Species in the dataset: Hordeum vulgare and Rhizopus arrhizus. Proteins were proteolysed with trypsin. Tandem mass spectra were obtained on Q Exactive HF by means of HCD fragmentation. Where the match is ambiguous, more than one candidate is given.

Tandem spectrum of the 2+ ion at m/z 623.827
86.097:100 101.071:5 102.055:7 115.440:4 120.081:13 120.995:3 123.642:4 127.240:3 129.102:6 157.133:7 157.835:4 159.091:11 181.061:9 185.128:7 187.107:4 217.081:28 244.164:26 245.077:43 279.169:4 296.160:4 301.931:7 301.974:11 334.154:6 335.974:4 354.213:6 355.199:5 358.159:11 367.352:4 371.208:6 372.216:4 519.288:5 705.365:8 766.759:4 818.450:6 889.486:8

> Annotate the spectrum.
- 244.164: y2
- 372.216: y3
- 519.288: y4
- 705.365: y5
- 818.450: y6
- 889.486: y7
- 245.077: b2
- 358.159: b3
- 129.102: y1-18
- 354.213: y3-18
- 355.199: y3-17
- 217.081: a2
- 157.133: IA-28 internal
- 185.128: IA internal
- 334.154: WF internal
- 371.208: ALW internal
- 86.097: Imm-L/I
- 101.071: Imm-Q
- 102.055: Imm-E
- 120.081: Imm-F
- 159.091: Imm-W

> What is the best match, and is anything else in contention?
  DEIALWFQPK, probability 99%